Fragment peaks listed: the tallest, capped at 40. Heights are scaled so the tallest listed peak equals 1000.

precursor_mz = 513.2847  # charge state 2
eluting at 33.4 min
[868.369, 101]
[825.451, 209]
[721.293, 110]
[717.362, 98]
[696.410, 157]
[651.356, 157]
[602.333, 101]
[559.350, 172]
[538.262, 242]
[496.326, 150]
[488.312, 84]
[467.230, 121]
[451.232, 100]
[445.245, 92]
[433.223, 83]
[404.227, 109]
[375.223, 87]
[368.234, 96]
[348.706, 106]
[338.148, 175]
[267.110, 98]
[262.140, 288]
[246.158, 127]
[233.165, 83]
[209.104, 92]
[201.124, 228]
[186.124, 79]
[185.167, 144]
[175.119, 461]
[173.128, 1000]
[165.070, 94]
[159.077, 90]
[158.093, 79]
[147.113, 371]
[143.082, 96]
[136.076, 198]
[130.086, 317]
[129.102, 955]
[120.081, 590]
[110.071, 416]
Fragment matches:
| m/z | ion |
|---|---|
| 147.113 | y1 +K |
| 262.140 | y2 +D |
| 375.223 | y3 +I |
| 488.312 | y4 +I |
| 559.350 | y5 +A |
| 696.410 | y6 +H |
| 348.706 | y6^2 |
| 825.451 | y7 +E |
| 201.124 | b2 +SI |
| 467.230 | b4 +EH |
| 538.262 | b5 +A |
| 651.356 | b6 +I |
| 129.102 | y1-H2O |
| 130.086 | y1-NH3 |
| 404.227 | y7-H2O^2 |
| 173.128 | a2 |
| 209.104 | internal-HA |
| 267.110 | internal-EH |
| 338.148 | internal-EHA |
| 451.232 | internal-IEHA |
| 110.071 | immonium H |
Possible sequences:
1. SIEHAIIDK (0.99)
Elemental formula: C45H76N12O15
Calculated monoisotopic mass: 1024.5553 Da
Precursor mass error: -0.5 ppm
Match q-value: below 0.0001
Source protein: Glutamate synthase, 4Fe-4S protein, small subunit (gltD, Q1LI92)
Protein positions: 118-126

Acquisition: The biological material was derived from Cupriavidus metallidurans CH34. Sample conditions: medium: Tris-buffered mineral salt medium with sodium gluconate. The peptides result from digestion with trypsin. The measurements used Orbitrap Exploris 480 as the mass spectrometer and HCD for fragmentation.